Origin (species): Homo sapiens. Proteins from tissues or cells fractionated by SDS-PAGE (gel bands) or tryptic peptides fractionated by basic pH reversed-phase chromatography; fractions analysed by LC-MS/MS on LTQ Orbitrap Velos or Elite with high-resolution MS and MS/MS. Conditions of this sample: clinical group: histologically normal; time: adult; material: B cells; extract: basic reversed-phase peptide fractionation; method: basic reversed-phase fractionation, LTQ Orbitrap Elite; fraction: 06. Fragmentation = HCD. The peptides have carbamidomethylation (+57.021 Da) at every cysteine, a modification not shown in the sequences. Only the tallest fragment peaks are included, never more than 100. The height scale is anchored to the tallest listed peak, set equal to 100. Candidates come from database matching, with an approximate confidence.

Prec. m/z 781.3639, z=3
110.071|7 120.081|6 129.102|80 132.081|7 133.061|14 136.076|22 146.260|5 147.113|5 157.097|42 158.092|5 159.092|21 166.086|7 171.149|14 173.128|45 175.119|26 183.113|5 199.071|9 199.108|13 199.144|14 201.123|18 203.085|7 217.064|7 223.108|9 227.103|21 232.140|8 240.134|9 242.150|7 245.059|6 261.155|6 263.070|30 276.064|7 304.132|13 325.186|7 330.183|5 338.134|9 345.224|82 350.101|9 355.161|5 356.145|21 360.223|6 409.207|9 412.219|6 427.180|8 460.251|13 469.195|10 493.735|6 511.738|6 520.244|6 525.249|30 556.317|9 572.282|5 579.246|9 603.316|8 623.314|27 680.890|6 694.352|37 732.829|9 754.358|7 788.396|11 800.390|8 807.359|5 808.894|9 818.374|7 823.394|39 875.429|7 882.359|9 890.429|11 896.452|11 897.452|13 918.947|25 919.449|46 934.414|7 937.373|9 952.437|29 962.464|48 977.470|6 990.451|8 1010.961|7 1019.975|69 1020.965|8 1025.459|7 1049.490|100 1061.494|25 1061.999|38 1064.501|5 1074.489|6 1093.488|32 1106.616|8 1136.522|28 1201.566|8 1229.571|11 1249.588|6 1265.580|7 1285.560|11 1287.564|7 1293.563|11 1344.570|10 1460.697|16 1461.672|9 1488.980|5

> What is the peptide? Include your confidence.
GVM[+15.9949]DSGYRPNLSPEEAYDLGR
Probability: 0.99

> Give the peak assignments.
- 1049.49: y9
- 345.22: y3
- 129.10: a2
- 1019.98: y18^2+
- 962.46: y17^2+
- 919.45: y16^2+ isotope
- 173.13: internal LS-CO
- 157.10: b2
- 823.39: y7
- 694.35: y6
- 263.07: internal M[+15.9949]D
- 525.25: y9^2+
- 952.44: y8
- 1136.52: y10
- 623.31: y5
- 175.12: y1
- 918.95: y16^2+
- 136.08: imm(Y)
- 356.15: internal PEE
- 227.10: internal PE
- 201.12: internal LS
- 1460.70: y13
- 304.13: b3
- 199.11: internal PE-CO
- 460.25: y4
- 890.43: y15^2+
- 350.10: internal M[+15.9949]DS
- 338.13: internal PEE-H2O
- 240.13: b3-CH4SO
- 800.39: y14-NH3^2+
- 427.18: internal PEEA
- 232.14: y2
- 818.37: b8-CH4SO
- 325.19: internal PNL
- 412.22: internal PNLS
- 158.09: y1-NH3
- 355.16: b4-CH4SO
- 183.11: internal LS-H2O

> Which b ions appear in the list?
b2 and b3.

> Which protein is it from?
Proteasome subunit beta type-8 (PSMB8, P28062), residues 209 to 229.

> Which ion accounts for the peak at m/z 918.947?
The ion observed at m/z 918.947 is y16^2+. It represents the last 16 residues (GYRPNLSPEEAYDLGR), charge 2+.